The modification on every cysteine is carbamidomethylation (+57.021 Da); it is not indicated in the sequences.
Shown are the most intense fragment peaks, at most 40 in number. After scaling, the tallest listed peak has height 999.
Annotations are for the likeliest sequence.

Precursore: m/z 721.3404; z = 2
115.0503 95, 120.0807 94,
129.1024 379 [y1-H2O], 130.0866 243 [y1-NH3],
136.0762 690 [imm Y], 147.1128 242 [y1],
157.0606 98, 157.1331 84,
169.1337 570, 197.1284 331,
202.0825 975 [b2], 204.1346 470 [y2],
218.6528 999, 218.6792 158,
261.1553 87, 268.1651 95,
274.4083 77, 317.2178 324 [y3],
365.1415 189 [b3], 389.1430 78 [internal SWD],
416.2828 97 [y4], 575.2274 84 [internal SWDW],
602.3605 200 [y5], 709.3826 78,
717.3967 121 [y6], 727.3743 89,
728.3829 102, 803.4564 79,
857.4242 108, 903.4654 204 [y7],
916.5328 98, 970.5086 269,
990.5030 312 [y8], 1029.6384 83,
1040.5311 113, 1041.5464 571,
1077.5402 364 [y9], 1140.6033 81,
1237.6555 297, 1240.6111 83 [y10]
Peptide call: SNYSSWDWVIGK (confidence 0.99)
PTMs: none | Chemical formula: C67H92N16O20 | Mass error: -0.8 ppm | Intensity explained: 52% | Backbone bonds with an ion: 10 of 11 | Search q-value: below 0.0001 | Protein's organism: Drosophila melanogaster | Measured neutral mass: 1440.666 Da | Order not fixed by the main ion series: S1-N2

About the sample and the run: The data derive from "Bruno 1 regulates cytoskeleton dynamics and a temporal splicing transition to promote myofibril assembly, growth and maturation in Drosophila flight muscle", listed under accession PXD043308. In terms of species, the sample is from Drosophila melanogaster. Experimental condition: material: flight muscle. Enzymatic digestion was performed using trypsin. The measurements used Q Exactive HF as the mass spectrometer and HCD for fragmentation.